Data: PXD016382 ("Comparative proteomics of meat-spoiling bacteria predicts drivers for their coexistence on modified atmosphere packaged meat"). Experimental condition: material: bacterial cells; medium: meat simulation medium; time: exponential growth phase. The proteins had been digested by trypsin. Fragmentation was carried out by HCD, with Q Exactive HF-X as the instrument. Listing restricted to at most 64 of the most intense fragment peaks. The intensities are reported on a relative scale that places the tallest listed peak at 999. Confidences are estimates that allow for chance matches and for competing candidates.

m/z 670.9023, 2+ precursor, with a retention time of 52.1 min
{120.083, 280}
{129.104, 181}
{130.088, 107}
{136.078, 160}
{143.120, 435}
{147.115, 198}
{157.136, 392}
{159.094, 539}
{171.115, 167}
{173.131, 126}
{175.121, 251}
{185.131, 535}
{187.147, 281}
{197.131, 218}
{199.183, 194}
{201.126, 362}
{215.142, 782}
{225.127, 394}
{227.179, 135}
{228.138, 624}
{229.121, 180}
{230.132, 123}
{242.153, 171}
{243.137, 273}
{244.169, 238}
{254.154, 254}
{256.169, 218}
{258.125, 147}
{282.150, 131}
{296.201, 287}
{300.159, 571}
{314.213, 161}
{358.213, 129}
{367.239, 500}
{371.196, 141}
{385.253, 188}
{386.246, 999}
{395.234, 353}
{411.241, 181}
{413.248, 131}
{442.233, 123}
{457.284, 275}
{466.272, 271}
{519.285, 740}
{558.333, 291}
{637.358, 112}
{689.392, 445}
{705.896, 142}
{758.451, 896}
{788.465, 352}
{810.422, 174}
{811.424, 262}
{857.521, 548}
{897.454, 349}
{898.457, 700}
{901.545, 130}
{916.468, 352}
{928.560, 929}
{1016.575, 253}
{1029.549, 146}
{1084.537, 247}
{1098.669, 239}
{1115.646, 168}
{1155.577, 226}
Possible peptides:
- ELGIAVSLTAPAAK - almost certain, 99%
Modifications: none
Elemental formula: C60H105N15O19
Share of listed intensity explained: 41%
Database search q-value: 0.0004
Source protein: Lrp/AsnC family transcriptional regulator (CNY62_11590, A0A1D2L906)
Residues: 22-35
Protein's organism: Brochothrix thermosphacta
Observed mass: 1339.790 Da
Residues whose order the peaks leave open: E1-L2, S7-L8, P11-A13
Ions assigned:
129.104: y1-H2O
130.088: y1-NH3
147.115: y1
201.126: y2-NH3
215.142: a2
225.127: b2-H2O
242.153: int(GIA)
243.137: b2
282.150: b3-H2O
300.159: b3
385.253: a4
386.246: y4
395.234: b4-H2O
413.248: b4
457.284: y5
466.272: b5-H2O
558.333: y6
758.451: y8
857.521: y9
928.560: y10
1098.669: y12
Probable co-eluting peptide: LNVDLVGIPTSSK, 2+, precursor 671.89. Ions: b2 228.138, b4 442.233, y5 519.285, y7 689.392, y8 788.465, y9 901.545, y10 1016.575, y11 1115.646